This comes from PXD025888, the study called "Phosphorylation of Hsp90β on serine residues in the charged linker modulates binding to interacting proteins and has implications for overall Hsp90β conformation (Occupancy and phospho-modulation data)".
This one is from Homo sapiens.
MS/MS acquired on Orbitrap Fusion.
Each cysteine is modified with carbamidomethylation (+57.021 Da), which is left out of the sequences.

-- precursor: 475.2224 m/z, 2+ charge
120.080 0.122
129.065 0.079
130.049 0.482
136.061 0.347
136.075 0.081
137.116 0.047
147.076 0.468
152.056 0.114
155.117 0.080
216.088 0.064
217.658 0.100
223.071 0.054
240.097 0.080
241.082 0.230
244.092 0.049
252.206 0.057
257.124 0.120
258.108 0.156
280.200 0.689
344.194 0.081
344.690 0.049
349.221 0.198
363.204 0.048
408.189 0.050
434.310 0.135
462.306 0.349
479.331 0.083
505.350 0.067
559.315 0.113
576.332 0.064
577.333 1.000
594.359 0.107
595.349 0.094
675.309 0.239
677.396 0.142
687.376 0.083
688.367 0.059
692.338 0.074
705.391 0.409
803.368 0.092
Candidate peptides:
* R[Label:13C(6)15N(4)]IS[Phospho]LDQQ	near certain
Modified residues: a heavy SILAC label on R1 and phosphorylation on S3; Theoretical neutral mass: 948.4305 Da; Mass error: -0.3 ppm; Protein: RING finger and CHY zinc finger domain-containing protein 1 (RCHY1, Q96PM5); Position in protein: 255-261; Precursor neutral mass: 948.430 Da
Labelled peaks:
- 129.07: y1-18
- 130.05: y1-17
- 147.08: y1
- 244.09: internal DQ
- 252.21: a2
- 257.12: y2-18
- 258.11: y2-17
- 280.20: b2
- 349.22: b3-98
- 462.31: b4-98
- 577.33: b5-98
- 675.31: b5
- 705.39: b6-98
- 803.37: b6